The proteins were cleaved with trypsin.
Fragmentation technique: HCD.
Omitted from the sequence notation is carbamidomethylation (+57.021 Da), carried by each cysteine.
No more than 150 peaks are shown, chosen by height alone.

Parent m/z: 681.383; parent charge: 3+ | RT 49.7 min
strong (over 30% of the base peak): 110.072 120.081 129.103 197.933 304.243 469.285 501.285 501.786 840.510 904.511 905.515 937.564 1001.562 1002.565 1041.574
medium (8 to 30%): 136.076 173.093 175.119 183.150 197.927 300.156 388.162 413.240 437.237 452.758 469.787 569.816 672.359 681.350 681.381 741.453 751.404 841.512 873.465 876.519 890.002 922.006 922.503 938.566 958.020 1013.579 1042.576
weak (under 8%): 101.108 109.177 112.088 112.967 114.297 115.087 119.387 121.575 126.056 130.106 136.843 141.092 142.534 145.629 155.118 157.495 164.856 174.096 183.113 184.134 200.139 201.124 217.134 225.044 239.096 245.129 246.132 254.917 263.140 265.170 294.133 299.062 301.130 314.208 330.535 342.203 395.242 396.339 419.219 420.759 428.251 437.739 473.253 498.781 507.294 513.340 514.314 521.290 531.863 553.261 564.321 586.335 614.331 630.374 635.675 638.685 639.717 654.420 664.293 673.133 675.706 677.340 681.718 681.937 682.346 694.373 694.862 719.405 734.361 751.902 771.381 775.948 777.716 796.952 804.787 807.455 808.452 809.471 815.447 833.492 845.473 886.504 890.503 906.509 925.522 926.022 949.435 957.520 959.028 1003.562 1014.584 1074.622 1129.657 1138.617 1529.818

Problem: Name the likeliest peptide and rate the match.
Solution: KADLILSYHPPIFRPM(+15.99)K (confident)

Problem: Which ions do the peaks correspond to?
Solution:
* 1001.562 = y8
* 110.072 = immonium H
* 501.285 = y8^2
* 904.511 = b8
* 129.103 = y1-H2O
* 937.564 = y8-CH4SO
* 1002.565 = y8+i
* 469.285 = y8-CH4SO^2
* 120.081 = immonium F
* 905.515 = b8+i
* 501.786 = y8^2+i
* 840.510 = y7-CH4SO
* 1041.574 = b9
* 136.076 = immonium Y
* 452.758 = b8^2
* 938.566 = y8-CH4SO+i
* 569.816 = b10^2
* 751.404 = y12^2
* 681.381 = precursor^3
* 300.156 = internal ADL
* 1013.579 = a9
* 922.503 = y15^2+i
* 890.002 = y15-CH4SO^2
* 388.162 = internal SYH
* 469.787 = y8-CH4SO^2+i
* 876.519 = a8
* 841.512 = y7-CH4SO+i
* 1042.576 = b9+i
* 741.453 = b7
* 413.240 = internal ADLI
* 922.006 = y15^2
* 681.718 = precursor^3+i
* 926.022 = y16-CH4SO^2+i
* 342.203 = internal DLI
* 1003.562 = y8+2i
* 890.503 = y15-CH4SO^2+i
* 807.455 = y6
* 675.706 = precursor-NH3^3
* 654.420 = b6
* 957.520 = y16^2
* 886.504 = b8-H2O
* 808.452 = y6+i
* 1014.584 = a9+i
* 428.251 = b4
* 201.124 = internal LS
* 719.405 = y12-CH4SO^2
* 183.113 = b2-NH3
* 677.340 = y5-NH3
* 314.208 = internal ILS
* 630.374 = y5-CH4SO
* 1074.622 = y9-CH4SO
* 1138.617 = b10
* 638.685 = y16^3
* 925.522 = y16-CH4SO^2
* 521.290 = b9^2
* 101.108 = a1
* 694.373 = y5
* 694.862 = y11^2
* 514.314 = internal PIFR
* 200.139 = b2
* 751.902 = y12^2+i
* 130.106 = y1-H2O+i
* 301.130 = internal YH
* 112.088 = immonium R-NH3